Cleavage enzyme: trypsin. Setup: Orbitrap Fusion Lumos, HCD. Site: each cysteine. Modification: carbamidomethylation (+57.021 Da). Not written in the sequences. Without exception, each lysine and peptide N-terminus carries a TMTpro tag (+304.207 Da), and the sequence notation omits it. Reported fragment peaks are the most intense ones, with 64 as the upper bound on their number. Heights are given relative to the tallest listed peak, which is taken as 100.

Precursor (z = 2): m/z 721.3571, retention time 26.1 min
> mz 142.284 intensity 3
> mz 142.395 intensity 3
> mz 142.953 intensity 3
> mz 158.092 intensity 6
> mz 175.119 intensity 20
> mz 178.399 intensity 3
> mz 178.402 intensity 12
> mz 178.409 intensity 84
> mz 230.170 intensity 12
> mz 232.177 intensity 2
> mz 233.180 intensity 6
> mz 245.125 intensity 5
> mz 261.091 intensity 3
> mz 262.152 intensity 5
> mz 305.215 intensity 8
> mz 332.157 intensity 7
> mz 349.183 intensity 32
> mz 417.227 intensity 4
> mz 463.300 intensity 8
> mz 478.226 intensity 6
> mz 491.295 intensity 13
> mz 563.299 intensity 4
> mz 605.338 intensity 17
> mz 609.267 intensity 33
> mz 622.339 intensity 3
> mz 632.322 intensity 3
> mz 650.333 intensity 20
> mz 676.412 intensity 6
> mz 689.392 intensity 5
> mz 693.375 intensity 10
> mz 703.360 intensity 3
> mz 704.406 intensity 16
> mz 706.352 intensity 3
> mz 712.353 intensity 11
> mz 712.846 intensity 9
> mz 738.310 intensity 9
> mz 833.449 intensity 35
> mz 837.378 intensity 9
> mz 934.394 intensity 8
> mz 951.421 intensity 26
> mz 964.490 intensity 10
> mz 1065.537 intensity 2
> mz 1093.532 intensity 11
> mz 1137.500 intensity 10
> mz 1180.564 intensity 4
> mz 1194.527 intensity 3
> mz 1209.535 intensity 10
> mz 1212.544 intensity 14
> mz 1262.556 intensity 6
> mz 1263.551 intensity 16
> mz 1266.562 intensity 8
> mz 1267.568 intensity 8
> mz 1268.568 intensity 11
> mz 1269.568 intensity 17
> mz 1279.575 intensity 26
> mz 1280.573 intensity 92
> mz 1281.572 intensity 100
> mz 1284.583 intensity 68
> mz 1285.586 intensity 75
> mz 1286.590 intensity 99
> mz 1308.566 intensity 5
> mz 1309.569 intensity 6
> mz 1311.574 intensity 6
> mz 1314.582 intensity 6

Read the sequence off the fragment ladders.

With a charge of 2+, the precursor at m/z 721.3571 amounts to 1440.700 Da as a neutral molecule.

y series, C-terminal end first, starting from the mass of water plus a proton (19.018):
y1 175.119: +156.101 = R
y2 262.152: +87.033 = S
y3 349.183: +87.031 = S
y4 478.226: +129.043 = E
y5 609.267: +131.041 = M
y6 738.310: +129.043 = E
y7 837.378: +99.068 = V
y8 951.421: +114.043 = N
Difference between MH+ and the last y ion: 490.29 = W with the terminal +304.21

Here is the b series, read from the N-terminus and starting from a proton (1.007):
b1 491.295: +490.288 = W with the terminal +304.21
b2 605.338: +114.043 = N
b3 704.406: +99.068 = V
b4 833.449: +129.043 = E
b5 964.490: +131.041 = M
b6 1093.532: +129.042 = E
b7 1180.564: +87.032 = S
The gap from the last b ion to the whole peptide (MH+, less water) is 243.13, which corresponds to a gap consistent with R + S

The peptide that matches is WNVEMESSR, with a calculated mass of 1440.699 Da.

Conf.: almost certain
Assigned peaks:
mz,ion
158.092,y1-NH3
175.119,y1
245.125,y2-NH3
262.152,y2
305.215,whole tag
332.157,y3-NH3
349.183,y3
463.300,a1
478.226,y4
491.295,b1
605.338,b2
609.267,y5
676.412,a3
704.406,b3
712.353,p-H2O++
712.846,p-NH3++
738.310,y6
833.449,b4
837.378,y7
934.394,y8-NH3
951.421,y8
964.490,b5
1065.537,a6
1093.532,b6
1180.564,b7